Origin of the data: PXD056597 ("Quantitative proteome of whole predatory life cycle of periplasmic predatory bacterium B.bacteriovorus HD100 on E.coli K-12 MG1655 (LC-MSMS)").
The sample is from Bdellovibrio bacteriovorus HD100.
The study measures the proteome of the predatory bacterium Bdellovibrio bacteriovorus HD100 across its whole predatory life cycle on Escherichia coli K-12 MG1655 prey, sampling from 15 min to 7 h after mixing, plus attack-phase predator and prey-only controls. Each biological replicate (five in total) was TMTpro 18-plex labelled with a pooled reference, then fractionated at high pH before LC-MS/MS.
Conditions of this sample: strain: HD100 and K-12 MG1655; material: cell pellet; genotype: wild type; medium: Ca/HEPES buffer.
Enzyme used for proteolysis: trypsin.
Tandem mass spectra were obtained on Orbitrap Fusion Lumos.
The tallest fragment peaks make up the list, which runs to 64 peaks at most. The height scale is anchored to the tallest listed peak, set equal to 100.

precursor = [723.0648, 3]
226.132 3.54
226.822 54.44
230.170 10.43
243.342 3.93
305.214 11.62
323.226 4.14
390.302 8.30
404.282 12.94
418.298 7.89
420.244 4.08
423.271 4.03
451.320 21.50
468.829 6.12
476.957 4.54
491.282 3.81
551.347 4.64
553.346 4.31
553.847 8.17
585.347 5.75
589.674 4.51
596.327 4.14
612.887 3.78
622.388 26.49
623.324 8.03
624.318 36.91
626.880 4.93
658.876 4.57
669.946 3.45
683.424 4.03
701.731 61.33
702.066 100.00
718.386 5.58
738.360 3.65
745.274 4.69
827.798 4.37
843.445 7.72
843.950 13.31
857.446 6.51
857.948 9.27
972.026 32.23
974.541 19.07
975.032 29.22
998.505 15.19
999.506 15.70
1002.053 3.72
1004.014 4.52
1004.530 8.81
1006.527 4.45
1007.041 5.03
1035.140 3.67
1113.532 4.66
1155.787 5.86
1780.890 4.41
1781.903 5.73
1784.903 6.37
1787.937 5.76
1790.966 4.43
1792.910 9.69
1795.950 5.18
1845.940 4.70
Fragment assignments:
738.360 → y6
998.505 → y8
1113.532 → y9
418.298 → b1
585.347 → b5^2
658.876 → b6^2
390.302 → a1
701.731 → precursor-CH4SO^3
305.214 → whole tag
702.066 → precursor-CH4SO^3 isotope
999.506 → y8 isotope
ID: [TMTpro]-LGM[Oxidation]K[TMTpro]DFLNTNAYR
Probability correct: 90%
Chemical formula: C84[13C]14H157N21[15N]4O27S
Explained intensity: 34%
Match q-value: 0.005
Protein: Alginate export domain-containing protein (Bd3348, Q6MI29)